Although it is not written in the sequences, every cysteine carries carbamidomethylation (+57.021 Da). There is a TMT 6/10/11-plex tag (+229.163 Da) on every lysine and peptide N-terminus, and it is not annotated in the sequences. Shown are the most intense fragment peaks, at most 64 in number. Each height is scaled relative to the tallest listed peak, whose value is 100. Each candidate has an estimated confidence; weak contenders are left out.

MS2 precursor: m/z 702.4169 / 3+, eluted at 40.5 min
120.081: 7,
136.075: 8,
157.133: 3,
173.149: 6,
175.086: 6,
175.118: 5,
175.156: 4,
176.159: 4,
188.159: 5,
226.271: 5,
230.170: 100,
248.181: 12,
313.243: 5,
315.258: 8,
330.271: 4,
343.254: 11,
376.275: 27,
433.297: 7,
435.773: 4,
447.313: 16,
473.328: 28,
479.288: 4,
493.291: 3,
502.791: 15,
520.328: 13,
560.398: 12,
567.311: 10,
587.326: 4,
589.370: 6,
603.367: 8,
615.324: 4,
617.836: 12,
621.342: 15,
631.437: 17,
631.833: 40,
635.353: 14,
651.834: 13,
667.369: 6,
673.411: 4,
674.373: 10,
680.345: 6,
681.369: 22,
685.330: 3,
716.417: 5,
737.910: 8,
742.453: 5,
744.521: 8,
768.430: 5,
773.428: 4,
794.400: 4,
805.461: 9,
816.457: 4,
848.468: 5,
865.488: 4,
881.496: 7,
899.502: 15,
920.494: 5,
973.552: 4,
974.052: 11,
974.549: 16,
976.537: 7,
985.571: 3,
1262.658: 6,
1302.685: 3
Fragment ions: [(376.28, "y1 +K"), (447.31, "y2 +A"), (560.40, "y3 +L"), (631.44, "y4 +A"), (744.52, "y5 +I"), (502.79, "b5^2+"), (567.31, "b6^2+ +E"), (1262.66, "b7 +E"), (631.83, "b7^2+"), (681.37, "b8^2+ +V"), (737.91, "b9^2+ +I"), (773.43, "b10^2+ +A"), (865.49, "b12^2+ +LA"), (230.17, "whole tag")]
Top candidate: KQSSDEEVIALAK - 99%
Theoretical neutral mass: 2104.2348 Da | Precursor error: -2.8 ppm | Cleavages seen: 8 of 12 | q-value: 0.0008 | Source protein: Transcription elongation factor A protein 2 (TCEA2, Q15560) | Position in protein: 58-70 | Species: Homo sapiens | Precursor neutral mass: 2104.229 Da

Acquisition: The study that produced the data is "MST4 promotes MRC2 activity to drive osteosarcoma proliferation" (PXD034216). The sample material stems from Homo sapiens. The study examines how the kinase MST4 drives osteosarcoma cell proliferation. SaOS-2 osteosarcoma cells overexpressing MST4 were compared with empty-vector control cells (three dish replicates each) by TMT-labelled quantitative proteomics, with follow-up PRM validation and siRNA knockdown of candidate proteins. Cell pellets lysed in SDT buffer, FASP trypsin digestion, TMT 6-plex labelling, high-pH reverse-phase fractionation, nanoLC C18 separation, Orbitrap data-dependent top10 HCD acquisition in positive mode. Enzyme used for proteolysis: trypsin. Measured on Orbitrap Fusion (HCD).